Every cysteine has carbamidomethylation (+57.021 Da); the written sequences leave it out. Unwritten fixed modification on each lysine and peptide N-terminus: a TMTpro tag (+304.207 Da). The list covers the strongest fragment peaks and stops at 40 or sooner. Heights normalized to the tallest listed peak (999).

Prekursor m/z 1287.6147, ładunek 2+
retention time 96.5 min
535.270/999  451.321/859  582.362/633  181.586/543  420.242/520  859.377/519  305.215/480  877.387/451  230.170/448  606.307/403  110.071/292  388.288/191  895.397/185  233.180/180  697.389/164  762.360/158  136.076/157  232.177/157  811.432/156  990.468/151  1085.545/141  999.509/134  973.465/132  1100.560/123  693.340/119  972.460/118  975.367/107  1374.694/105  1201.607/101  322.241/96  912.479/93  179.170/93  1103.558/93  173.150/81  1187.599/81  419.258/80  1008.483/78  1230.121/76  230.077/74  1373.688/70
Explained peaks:
internal ND 230.077
cleaved tag 305.215
b1 420.242
y1 451.321
b2 535.270
y2 582.362
b3 606.307
b4 693.340
y3 697.389
b5-H3PO4 762.360
y4 811.432
b6-H3PO4 877.387
y5 912.479
b6 975.367
b7-H3PO4 990.468
y6 999.509
y7 1100.560
b8-H3PO4 1103.558
y8 1201.607
y10 1373.688
y10 iso1 1374.694
Leading candidate: DDASS[Phospho]DILTATTSTNDMK
Confidence in the match: very likely
Alternatives: none close
Precursor error: +3.2 ppm; Cleavages seen: 14 of 17; Organism: Plasmodium falciparum

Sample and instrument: Sample source (organism): Plasmodium falciparum 3D7. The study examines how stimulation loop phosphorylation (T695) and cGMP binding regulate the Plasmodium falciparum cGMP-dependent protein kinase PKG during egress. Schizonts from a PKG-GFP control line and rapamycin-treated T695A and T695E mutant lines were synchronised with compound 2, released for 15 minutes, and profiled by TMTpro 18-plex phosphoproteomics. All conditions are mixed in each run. Recorded for this sample: strain: 3D7; material: schizonts; treatment: compound 2 for 2 h then washout for 15 min; extract: phosphopeptides (SMOAC TiO2 and Fe-NTA), high pH reversed-phase fraction; tmt mix: PKG-GFP control, pkg T695A and pkg T695E lines (rapamycin treated), 3 biological x 2 technical replicates; fraction: 4. Enzyme: trypsin. The mass spectrometer used was Orbitrap Eclipse, with HCD as the fragmentation method.